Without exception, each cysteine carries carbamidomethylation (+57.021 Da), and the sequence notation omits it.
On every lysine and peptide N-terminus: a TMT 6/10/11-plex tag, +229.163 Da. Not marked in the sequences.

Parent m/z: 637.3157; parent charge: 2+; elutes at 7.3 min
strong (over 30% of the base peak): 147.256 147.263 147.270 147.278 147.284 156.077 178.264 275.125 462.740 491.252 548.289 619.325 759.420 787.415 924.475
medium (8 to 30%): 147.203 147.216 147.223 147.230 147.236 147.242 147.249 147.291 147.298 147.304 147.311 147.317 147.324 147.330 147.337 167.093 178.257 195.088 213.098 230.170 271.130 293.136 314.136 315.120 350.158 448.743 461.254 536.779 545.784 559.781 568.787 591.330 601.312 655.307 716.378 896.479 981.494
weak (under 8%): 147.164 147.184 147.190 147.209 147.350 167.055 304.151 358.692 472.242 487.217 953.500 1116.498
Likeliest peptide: GSSSAPAHGHH, firm, 99%
Calculated monoisotopic mass: 1272.6162 Da
Intensity explained: 44%
Bond coverage: 8 of 10
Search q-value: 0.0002
Measured neutral mass: 1272.617 Da
Explained peaks:
156.077  y1
230.170  intact tag
275.125  y2-H2O
293.136  y2
350.158  y3
461.254  b3
462.740  b8²⁺
487.217  y4
491.252  b9²⁺
548.289  b4
559.781  b10²⁺
591.330  a5
601.312  b5-H2O
619.325  b5
655.307  y6
716.378  b6
759.420  a7
787.415  b7
896.479  a8
924.475  b8
953.500  a9
981.494  b9

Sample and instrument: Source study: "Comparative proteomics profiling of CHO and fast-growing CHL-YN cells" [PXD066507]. The biological source of the sample is Cricetulus griseus. Experimental condition: tmt channels: CHO-K1-IgG cells, CHL-YN-IgG cells, lung tissue (triplicates); fraction: 24. Enzyme used for proteolysis: trypsin. Instrument and fragmentation method: Orbitrap Fusion Lumos, HCD.